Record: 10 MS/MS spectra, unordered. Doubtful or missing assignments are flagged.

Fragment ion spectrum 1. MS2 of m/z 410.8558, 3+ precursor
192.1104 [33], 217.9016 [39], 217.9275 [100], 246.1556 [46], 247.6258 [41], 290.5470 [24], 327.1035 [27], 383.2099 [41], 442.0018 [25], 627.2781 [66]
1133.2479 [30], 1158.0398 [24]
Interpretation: QTM(+15.99)QVDEHAR
How sure: 0.65
Peak annotations:
  192.11 y3^2
  246.16 y2
  247.63 y4-H2O^2
  383.21 y3
  627.28 y5

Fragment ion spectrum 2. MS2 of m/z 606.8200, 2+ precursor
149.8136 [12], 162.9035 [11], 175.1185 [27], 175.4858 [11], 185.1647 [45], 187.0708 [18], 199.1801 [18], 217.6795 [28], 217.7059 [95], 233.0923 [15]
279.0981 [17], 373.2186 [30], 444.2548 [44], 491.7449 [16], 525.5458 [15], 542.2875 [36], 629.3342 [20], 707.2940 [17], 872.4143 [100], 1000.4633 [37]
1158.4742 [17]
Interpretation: VLQGGEGQAPTR
How sure: 0.99
Peak annotations:
  175.12 y1
  185.16 a2
  187.07 GE internal
  373.22 y3
  444.25 y4
  629.33 y6
  872.41 y9

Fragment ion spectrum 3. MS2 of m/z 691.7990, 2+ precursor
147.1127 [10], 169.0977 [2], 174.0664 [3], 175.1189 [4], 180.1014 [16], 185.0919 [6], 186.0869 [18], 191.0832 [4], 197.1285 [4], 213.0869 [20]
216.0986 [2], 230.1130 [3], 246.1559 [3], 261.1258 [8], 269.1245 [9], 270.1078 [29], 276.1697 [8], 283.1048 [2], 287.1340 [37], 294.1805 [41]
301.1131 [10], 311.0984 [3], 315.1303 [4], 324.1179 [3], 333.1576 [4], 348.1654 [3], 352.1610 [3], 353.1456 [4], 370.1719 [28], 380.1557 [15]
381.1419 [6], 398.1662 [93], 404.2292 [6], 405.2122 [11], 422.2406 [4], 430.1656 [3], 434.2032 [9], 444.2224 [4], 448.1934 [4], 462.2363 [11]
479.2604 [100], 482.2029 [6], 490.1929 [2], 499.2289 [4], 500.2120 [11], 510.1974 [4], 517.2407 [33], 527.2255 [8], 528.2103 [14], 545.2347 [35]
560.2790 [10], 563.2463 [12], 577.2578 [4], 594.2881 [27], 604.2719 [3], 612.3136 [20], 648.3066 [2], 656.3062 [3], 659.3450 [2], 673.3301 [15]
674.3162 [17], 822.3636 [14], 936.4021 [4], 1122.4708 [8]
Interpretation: none found

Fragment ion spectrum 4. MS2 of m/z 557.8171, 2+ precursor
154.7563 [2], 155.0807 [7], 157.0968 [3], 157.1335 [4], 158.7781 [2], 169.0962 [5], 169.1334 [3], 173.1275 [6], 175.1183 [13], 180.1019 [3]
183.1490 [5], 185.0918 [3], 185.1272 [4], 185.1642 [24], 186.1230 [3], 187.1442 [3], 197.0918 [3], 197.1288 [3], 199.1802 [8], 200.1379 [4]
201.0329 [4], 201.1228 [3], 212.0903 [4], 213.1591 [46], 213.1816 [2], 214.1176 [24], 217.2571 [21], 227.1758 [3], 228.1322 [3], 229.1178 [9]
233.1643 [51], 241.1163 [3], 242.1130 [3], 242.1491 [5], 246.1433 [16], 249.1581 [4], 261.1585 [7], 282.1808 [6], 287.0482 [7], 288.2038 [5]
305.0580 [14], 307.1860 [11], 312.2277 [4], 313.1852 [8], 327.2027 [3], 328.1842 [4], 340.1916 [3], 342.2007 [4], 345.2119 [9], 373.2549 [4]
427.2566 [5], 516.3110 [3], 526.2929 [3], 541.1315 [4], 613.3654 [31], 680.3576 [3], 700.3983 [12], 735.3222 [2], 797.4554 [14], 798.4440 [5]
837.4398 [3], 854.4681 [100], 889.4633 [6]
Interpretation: FIGPSPE(+14.02)VVR
How sure: 0.85
Peak annotations:
  155.08 GP internal
  157.10 PS-CO internal
  175.12 y1
  185.09 PS internal
  233.16 a2
  241.12 PE(+14.02) internal
  242.11 GPS internal
  261.16 b2
  307.19 y5^2
  342.20 E(+14.02)VV internal
  373.25 y3
  516.31 y4
  613.37 y5
  700.40 y6
  797.46 y7
  837.44 y8-NH3
  854.47 y8

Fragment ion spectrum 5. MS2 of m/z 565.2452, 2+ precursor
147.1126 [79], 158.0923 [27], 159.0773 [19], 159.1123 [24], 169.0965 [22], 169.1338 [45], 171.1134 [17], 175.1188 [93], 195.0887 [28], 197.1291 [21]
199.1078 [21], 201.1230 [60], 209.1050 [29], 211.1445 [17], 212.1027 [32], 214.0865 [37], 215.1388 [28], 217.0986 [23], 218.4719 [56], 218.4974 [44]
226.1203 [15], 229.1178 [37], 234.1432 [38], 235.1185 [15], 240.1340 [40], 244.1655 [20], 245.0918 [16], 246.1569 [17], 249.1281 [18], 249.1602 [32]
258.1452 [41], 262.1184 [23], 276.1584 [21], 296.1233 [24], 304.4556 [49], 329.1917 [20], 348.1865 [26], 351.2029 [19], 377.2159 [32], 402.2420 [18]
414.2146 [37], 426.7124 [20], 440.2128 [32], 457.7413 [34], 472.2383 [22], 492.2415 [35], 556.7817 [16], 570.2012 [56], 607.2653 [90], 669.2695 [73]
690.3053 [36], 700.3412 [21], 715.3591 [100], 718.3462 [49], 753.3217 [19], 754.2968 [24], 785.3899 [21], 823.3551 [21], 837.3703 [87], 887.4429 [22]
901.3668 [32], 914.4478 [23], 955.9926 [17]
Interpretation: unidentified

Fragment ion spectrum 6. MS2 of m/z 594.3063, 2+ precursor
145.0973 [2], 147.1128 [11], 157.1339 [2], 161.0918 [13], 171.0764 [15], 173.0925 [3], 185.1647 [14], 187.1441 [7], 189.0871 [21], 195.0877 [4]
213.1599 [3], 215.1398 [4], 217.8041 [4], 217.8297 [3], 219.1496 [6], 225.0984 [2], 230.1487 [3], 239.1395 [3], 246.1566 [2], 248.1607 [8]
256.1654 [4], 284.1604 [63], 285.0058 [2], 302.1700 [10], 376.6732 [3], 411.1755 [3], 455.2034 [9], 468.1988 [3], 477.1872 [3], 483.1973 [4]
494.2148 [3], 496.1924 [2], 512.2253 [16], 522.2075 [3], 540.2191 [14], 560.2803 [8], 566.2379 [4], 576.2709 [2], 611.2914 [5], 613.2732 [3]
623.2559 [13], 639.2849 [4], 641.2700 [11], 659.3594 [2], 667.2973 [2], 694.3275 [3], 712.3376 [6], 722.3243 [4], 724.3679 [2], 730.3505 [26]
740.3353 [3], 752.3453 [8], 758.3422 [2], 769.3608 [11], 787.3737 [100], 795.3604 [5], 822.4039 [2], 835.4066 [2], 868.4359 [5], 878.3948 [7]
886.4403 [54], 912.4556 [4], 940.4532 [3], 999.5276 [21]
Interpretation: STLVGHD(-18.01)TFTK
How sure: 0.80
Peak annotations:
  147.11 y1
  161.09 a2
  171.08 b2-H2O
  185.16 LV-CO internal
  187.14 TL-CO internal
  189.09 b2
  195.09 GH internal
  213.16 LV internal
  215.14 TL internal
  230.15 y2-H2O
  248.16 y2
  284.16 b3-H2O
  302.17 b3
  483.20 HD(-18.01)TF internal
  576.27 y5-NH3
  712.34 y6-H2O
  730.35 y6
  769.36 y7-H2O
  787.37 y7
  868.44 y8-H2O
  886.44 y8
  912.46 a9
  940.45 b9
  999.53 y9

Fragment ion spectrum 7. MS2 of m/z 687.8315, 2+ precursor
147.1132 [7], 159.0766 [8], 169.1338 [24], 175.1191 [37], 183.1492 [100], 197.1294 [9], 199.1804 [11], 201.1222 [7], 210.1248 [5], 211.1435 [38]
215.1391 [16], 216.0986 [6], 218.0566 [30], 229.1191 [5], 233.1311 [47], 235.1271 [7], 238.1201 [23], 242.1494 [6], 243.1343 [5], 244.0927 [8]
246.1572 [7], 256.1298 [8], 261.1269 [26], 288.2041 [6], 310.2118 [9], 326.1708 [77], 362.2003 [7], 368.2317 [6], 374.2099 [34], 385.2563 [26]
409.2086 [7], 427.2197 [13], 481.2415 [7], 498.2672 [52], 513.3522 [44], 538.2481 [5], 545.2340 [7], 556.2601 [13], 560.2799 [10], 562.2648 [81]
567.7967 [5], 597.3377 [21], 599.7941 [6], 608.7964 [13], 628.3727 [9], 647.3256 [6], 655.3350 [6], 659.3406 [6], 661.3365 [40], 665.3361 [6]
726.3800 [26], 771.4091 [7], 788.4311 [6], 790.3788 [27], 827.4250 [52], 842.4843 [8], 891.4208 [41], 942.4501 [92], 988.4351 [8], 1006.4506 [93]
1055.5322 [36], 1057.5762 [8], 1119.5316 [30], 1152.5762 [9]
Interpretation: GTPLDTEVPM(+15.99)E(+14.02)R
How sure: 0.90
Peak annotations:
  159.08 b2
  175.12 y1
  238.12 b3-H2O
  256.13 b3
  326.17 PLD internal
  427.22 TPLD internal
  498.27 y4-CH4SO
  545.23 y4-NH3
  556.26 PLDTE internal
  560.28 y9^2
  562.26 y4
  597.34 y5-CH4SO
  599.79 y10-H2O^2
  608.80 y10^2
  655.34 PLDTEV internal
  661.34 y5
  726.38 y6-CH4SO
  790.38 y6
  827.43 y7-CH4SO
  891.42 y7
  942.45 y8-CH4SO
  988.44 y8-H2O
  1006.45 y8
  1055.53 y9-CH4SO
  1119.53 y9

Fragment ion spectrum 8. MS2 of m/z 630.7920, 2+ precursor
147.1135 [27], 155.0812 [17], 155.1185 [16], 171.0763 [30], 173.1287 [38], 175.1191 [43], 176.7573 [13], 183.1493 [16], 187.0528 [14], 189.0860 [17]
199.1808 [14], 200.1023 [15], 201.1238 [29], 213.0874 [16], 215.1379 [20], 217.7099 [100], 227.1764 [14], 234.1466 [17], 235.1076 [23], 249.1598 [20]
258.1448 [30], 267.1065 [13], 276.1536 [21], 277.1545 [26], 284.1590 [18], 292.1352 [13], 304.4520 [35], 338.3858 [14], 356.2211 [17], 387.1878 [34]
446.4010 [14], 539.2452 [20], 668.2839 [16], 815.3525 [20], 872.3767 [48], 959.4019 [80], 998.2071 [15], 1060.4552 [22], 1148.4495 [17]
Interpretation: LSTSGFEW(+31.99)SSK
How sure: 0.85
Peak annotations:
  147.11 y1
  173.13 a2
  201.12 b2
  234.15 y2
  284.16 b3-H2O
  539.25 y4
  668.28 y5
  815.35 y6
  872.38 y7
  959.40 y8
  1060.46 y9

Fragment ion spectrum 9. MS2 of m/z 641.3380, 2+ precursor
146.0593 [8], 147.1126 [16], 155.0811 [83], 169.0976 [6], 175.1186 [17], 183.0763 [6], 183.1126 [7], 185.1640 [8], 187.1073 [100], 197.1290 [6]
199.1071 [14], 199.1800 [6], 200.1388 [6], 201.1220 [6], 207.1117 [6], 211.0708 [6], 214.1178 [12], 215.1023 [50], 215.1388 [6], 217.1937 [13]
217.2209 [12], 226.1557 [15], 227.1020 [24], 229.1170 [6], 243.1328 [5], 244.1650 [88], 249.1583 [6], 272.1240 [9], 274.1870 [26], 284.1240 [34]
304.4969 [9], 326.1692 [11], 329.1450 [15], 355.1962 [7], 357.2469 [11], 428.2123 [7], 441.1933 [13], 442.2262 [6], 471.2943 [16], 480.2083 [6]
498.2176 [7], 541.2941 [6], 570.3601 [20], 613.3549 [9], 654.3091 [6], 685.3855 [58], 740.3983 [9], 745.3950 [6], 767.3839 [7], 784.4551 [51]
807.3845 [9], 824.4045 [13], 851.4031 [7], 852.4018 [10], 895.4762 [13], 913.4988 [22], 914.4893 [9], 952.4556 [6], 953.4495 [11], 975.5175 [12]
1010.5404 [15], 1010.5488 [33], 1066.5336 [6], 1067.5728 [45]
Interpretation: AE(+14.02)GPEVDVNLPK
How sure: 0.90
Peak annotations:
  147.11 y1
  155.08 GP internal
  187.11 a2
  199.11 PE-CO internal
  201.12 EV-CO internal
  214.12 VN internal
  215.10 b2
  226.16 y2-H2O
  227.10 PE internal
  229.12 EV internal
  244.17 y2
  272.12 b3
  284.12 GPE internal
  326.17 PEV internal
  329.15 DVN internal
  357.25 y3
  428.21 VDVN internal
  442.23 DVNL internal
  471.29 y4
  480.21 b5-H2O
  498.22 b5
  570.36 y5
  654.31 PEVDVN internal
  685.39 y6
  784.46 y7
  913.50 y8
  1010.55 y9
  1067.57 y10

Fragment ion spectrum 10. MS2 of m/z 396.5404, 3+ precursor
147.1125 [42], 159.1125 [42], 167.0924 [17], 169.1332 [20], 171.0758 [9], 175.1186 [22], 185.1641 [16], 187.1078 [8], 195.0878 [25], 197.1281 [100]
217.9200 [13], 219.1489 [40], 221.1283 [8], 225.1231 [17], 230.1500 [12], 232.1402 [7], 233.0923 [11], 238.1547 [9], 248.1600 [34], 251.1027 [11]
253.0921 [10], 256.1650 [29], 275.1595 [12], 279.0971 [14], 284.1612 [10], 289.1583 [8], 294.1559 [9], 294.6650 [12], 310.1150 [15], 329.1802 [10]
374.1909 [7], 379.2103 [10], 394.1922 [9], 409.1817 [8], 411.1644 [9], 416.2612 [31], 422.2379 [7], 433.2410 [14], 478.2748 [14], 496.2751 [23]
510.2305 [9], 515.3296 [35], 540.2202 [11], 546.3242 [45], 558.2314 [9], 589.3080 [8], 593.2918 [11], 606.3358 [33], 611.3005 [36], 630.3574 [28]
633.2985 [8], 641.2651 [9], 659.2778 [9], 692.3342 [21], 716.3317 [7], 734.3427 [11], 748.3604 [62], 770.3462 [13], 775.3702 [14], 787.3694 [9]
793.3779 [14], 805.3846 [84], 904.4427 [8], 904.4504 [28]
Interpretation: no confident match

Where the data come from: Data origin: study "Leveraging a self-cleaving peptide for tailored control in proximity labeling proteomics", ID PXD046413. The sample was obtained from Homo sapiens. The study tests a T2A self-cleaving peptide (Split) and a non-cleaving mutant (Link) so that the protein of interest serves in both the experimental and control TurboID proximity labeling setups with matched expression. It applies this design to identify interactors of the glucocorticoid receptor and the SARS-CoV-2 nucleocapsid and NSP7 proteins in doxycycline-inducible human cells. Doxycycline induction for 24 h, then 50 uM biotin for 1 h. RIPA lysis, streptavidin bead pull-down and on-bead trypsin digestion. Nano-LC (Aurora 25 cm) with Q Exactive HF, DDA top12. Proteins were cut into peptides with trypsin. Acquired on Q Exactive HF. Fragments with a clear isotope pattern were recalculated as singly charged ions.